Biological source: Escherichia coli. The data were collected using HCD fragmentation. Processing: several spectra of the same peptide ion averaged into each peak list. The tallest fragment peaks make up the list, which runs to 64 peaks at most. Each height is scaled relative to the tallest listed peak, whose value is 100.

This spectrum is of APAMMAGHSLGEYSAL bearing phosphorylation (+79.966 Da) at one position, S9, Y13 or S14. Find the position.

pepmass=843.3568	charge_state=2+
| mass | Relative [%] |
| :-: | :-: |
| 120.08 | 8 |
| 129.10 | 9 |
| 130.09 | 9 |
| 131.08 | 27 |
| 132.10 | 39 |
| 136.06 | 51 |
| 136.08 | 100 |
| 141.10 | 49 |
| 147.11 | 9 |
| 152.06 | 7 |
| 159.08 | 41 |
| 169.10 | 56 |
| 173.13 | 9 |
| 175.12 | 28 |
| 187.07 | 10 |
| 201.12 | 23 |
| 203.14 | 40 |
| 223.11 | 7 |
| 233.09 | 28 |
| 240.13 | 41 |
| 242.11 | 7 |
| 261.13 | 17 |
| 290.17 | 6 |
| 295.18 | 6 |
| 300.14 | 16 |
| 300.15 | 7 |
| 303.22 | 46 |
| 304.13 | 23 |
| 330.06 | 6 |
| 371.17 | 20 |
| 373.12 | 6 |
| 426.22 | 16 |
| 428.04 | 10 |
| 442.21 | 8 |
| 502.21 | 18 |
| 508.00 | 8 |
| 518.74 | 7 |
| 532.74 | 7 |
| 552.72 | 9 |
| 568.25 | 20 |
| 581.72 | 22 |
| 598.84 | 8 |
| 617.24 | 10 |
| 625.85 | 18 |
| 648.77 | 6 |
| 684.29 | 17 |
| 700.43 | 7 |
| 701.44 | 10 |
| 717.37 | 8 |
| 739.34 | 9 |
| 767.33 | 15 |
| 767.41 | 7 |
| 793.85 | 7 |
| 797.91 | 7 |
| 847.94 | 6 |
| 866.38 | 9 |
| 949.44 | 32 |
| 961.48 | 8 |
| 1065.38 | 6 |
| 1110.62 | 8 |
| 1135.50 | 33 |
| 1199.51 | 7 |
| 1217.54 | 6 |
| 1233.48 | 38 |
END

Agreement with b11²⁺ at 552.72, b12²⁺ at 617.24 and b12 at 1233.48 is found for S9 but not for Y13. Localization to S9 is in line with b11²⁺ at 552.72, b12²⁺ at 617.24 and b12 at 1233.48; localization to S14 is not. S9 bears the modification, and the peptide is APAMMAGHS(ph)LGEYSAL.

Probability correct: 99%
Fragment ions: 132.10 -> y1, 203.14 -> y2, 290.17 -> y3, 169.10 -> b2, 240.13 -> b3, 371.17 -> b4, 502.21 -> b5, 767.33 -> b8, 552.72 -> b11²⁺, 1233.48 -> b12, 617.24 -> b12²⁺, 949.44 -> b10-H3PO4, 1135.50 -> b12-H3PO4, 568.25 -> b12-H3PO4²⁺, 141.10 -> a2, 739.34 -> a8, 131.08 -> internal-SA-CO, 159.08 -> internal-SA, 187.07 -> internal-GE, 300.14 -> internal-PAM, 300.15 -> internal-LGE, 136.08 -> imm(Y)